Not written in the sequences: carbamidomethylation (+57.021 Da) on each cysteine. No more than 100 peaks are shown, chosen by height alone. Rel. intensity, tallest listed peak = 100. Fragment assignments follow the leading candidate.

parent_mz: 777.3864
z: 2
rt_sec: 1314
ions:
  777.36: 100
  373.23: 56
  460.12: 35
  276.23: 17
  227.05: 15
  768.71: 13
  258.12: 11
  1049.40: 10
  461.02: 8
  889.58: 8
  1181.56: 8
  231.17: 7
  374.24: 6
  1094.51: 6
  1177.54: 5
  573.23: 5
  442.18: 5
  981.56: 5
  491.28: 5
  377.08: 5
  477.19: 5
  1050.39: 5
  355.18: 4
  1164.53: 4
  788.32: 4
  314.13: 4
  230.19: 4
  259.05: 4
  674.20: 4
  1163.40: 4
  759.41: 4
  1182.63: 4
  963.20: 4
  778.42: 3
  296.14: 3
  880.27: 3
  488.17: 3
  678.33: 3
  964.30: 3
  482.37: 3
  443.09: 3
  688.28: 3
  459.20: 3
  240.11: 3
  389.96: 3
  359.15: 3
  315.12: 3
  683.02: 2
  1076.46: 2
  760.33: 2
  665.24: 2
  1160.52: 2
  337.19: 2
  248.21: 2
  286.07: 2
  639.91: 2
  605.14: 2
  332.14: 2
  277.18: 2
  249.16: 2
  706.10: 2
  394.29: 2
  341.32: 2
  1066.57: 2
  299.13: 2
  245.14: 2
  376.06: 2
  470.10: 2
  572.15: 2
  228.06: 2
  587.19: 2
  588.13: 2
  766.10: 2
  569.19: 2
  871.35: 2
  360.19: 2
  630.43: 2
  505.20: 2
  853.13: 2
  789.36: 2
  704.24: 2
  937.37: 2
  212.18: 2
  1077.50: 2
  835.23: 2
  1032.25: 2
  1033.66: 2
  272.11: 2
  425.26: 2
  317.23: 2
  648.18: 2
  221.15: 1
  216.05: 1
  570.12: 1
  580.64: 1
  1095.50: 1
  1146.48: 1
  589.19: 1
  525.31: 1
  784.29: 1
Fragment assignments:
ion	m/z
y3	373.23
y4	460.12
y5	573.23
y7	788.32
y8	889.58
y9	1049.40
y10	1177.54
b3	377.08
b4	505.20
b5	665.24
b7	880.27
b8	981.56
b8++	491.28
b9	1094.51
b10	1181.56
y3-H2O	355.18
y4-H2O	442.18
y10-NH3	1160.52
b3-H2O	359.15
b4-NH3	488.17
b5-NH3	648.18
b9-H2O	1076.46
b10-NH3	1164.53
a2	248.21
a4	477.19
b2-H2O or y2-H2O	258.12
y2 or b2	276.23
p-H2O++	768.71
y3 13C	374.24
y4 13C	461.02
y7 13C	789.36
y9 13C	1050.39
b9 13C	1095.50
b10 13C	1182.63
Assignment: KFTQCTNTISPEK [99%]
Modifications: only the fixed ones
Calculated mass: 1552.7555 Da
Mass error: +1.7 ppm
Intensity explained: 50%
Source protein: Spore coat protein E (cotE, P14016)
Organism: Bacillus subtilis
Neutral mass: 1552.758 Da
Residues the ladder does not order: K1-T3, P11-K13

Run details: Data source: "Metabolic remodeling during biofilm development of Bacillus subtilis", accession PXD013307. The sample analysed here came from Bacillus subtilis subsp. subtilis NCIB 3610 = ATCC 6051 = DSM 10. Conditions of this sample: strain: NCIB 3610; material: pellicle biofilm cells; time: 28 h. Cleavage enzyme: trypsin. Peptides were fragmented with HCD. MS2 resolution: low (0.5 m/z tolerance).